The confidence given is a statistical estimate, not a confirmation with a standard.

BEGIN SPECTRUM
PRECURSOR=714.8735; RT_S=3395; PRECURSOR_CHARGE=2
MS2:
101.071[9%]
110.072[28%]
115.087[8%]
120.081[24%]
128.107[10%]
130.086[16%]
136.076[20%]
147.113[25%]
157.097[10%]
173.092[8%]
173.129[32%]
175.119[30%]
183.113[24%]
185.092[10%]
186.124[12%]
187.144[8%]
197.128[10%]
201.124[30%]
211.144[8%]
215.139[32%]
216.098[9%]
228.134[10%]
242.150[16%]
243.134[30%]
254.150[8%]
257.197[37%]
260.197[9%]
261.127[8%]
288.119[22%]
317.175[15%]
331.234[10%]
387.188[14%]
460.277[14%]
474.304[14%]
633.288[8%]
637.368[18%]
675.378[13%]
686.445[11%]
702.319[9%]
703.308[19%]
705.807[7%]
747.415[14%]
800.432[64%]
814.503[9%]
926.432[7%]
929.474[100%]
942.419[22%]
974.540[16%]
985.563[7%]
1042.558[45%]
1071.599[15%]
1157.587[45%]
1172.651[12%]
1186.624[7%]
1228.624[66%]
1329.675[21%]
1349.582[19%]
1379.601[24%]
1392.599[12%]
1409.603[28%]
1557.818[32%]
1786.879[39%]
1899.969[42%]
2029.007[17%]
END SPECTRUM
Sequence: VTADIEYYSVLR, 0.99
Elemental formula: C65H101N15O21; Theoretical neutral mass: 1427.7296 Da; Mass error: +2.0 ppm; Share of listed intensity explained: 43%; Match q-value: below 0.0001; Protein: GTPase Der (der, A0A0B7GW83); Position in protein: 271-282; Measured neutral mass: 1427.732 Da; Residues the ladder does not order: S9-L11
Assignments: 136.08 is immonium Y | 173.09 is int(TA) | 173.13 is a2 | 175.12 is y1 | 183.11 is b2-H2O | 201.12 is b2 | 254.15 is b3-H2O | 288.12 is int(TAD) | 387.19 is b4 | 474.30 is y4 | 637.37 is y5 | 800.43 is y6 | 929.47 is y7 | 1042.56 is y8 | 1157.59 is y9 | 1228.62 is y10 | 1329.68 is y11
Probable second peptide in the scan: IELNDTNRPDLWSTAGLAR/3 at m/z 714.70, with 243.13 is b2 | 675.38 is y7 | 974.54 is y9 | 1186.62 is y11 | 1557.82 is y14 | 1786.88 is y16 | 1899.97 is y17 | 2029.01 is y18

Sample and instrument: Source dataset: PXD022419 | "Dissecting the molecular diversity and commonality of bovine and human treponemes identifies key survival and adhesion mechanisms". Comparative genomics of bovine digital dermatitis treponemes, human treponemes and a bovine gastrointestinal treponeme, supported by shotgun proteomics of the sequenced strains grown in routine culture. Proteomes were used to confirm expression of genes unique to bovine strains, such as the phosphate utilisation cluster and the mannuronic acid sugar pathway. Sample conditions: organism: Treponema phagedenis; material: cell pellet. Cleaved with trypsin. Run on Q Exactive.